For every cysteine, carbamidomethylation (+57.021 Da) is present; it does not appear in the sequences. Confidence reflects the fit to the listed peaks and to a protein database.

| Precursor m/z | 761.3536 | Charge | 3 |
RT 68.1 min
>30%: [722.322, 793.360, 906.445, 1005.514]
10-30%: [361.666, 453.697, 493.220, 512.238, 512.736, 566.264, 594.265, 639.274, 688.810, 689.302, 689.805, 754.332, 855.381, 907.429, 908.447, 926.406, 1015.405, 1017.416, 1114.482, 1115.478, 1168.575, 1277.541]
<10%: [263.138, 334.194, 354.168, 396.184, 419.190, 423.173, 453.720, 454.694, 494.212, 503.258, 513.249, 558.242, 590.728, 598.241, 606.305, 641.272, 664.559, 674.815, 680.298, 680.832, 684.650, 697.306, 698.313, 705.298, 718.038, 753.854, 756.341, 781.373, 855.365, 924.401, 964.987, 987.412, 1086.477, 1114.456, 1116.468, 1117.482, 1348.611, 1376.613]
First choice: RFDFMGTCVYVLAQTCGTR 0.99
Modified residues: only the fixed ones | Calculated monoisotopic mass: 2281.0442 Da | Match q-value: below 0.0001 | From protein: IgGFc-binding protein (FCGBP, Q9Y6R7) | Precursor neutral mass: 2281.039 Da | Order not fixed by the main ion series: R1-F4, C16-R19
Peak annotations:
263.138 → internal-VY
361.666 → y6++
419.190 → b7-H2O++
453.720 → y8++
493.220 → y4
503.258 → y9++
566.264 → b4
594.265 → y5
639.274 → b10++
688.810 → b11++
697.306 → b5
705.298 → y6-NH3
722.322 → y6
754.332 → b6
756.341 → y13-NH3++
793.360 → y7
855.381 → b7
906.445 → y8
987.412 → a8
1005.514 → y9
1015.405 → b8
1086.477 → a9
1114.482 → b9
1168.575 → y10
1277.541 → b10
1348.611 → a11
1376.613 → b11

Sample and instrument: Sample: Homo sapiens. Digested with trypsin. Instrument: autoflex.